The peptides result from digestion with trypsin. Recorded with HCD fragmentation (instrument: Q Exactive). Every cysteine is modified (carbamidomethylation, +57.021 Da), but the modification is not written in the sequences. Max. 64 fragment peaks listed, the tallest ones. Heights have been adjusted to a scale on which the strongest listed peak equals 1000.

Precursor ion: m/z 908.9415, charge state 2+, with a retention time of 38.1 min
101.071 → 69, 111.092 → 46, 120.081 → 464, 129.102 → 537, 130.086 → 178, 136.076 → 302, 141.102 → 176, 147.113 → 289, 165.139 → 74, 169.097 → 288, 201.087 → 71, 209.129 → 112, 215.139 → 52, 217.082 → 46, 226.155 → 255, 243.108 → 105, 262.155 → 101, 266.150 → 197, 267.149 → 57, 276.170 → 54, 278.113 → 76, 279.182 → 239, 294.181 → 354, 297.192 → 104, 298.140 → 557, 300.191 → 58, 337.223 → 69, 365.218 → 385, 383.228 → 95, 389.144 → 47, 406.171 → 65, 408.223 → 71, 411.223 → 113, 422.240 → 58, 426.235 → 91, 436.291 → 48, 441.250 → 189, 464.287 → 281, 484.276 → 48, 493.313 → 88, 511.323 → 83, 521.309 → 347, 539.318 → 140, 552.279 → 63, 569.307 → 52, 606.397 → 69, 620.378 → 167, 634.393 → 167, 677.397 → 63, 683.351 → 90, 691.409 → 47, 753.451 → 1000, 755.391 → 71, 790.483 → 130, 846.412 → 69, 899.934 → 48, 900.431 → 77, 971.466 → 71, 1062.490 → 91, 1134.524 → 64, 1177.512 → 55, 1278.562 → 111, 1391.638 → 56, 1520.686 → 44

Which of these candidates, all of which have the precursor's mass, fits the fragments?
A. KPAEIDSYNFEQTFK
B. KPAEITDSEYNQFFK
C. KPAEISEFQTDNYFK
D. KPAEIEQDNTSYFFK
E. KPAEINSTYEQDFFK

Answer: B, KPAEITDSEYNQFFK. Ion types: b and y; matched: 9 for A, 18 for B, 11 for C, 10 for D and 10 for E.

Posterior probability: 99%
Annotated peaks:
m/z 147.113: y1 +K
m/z 294.181: y2 +F
m/z 441.250: y3 +F
m/z 569.307: y4 +Q
m/z 683.351: y5 +N
m/z 846.412: y6 +Y
m/z 1062.490: y8 +SE
m/z 1177.512: y9 +D
m/z 1278.562: y10 +T
m/z 1391.638: y11 +I
m/z 1520.686: y12 +E
m/z 226.155: b2 +KP
m/z 297.192: b3 +A
m/z 426.235: b4 +E
m/z 539.318: b5 +I
m/z 755.391: b7 +TD
m/z 971.466: b9 +SE
m/z 1134.524: b10 +Y
m/z 129.102: y1-18
m/z 130.086: y1-17
m/z 276.170: y2-18
m/z 552.279: y4-17
m/z 209.129: b2-17
m/z 279.182: b3-18
m/z 408.223: b4-18
m/z 521.309: b5-18
m/z 511.323: a5
m/z 899.934: p-18^2
m/z 900.431: p-17^2
m/z 141.102: int. PA-28
m/z 169.097: int. PA
m/z 201.087: int. AE
m/z 215.139: int. IT
m/z 217.082: int. TD
m/z 243.108: int. NQ
m/z 278.113: int. YN
m/z 298.140: int. PAE
m/z 406.171: int. YNQ
m/z 411.223: int. PAEI
m/z 101.071: immonium Q
m/z 120.081: immonium F
m/z 136.076: immonium Y